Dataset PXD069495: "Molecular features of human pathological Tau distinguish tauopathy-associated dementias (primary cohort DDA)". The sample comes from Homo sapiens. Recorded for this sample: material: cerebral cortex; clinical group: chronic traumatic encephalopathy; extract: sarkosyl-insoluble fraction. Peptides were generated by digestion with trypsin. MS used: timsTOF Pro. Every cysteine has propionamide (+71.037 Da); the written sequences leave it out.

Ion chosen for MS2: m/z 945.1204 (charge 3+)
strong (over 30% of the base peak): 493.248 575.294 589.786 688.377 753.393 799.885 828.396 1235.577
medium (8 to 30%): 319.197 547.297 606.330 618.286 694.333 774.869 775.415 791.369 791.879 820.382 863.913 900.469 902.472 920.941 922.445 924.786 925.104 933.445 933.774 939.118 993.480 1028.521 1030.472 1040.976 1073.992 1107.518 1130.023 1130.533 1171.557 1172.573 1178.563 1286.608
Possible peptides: {"HTGPGILS[+27.9949]MANAGPNTNGSQFFICTAK": "unlikely, 30%", "HT[+27.9949]GPGILSMANAGPNTNGSQFFICTAK": "unlikely, 15%", "none of these": "possible, 55%"}
Identified fragments, taking the likeliest candidate: y3 319.197 | y4 493.248 | b12++ 589.786 | y5 606.330 | b13++ 618.286 | y12++ 694.333 | y6 753.393 | y14-NH3++ 791.369 | y14++ 799.885 | y15++ 828.396 | y16++ 863.913 | y7 900.469 | y17++ 920.941 | b9 922.445 | precursor-H2O+++ 939.118 | b10 993.480 | y8 1028.521 | b21++ 1040.976 | b11 1107.518 | y10 1172.573 | b12 1178.563 | b13 1235.577 | y11 1286.608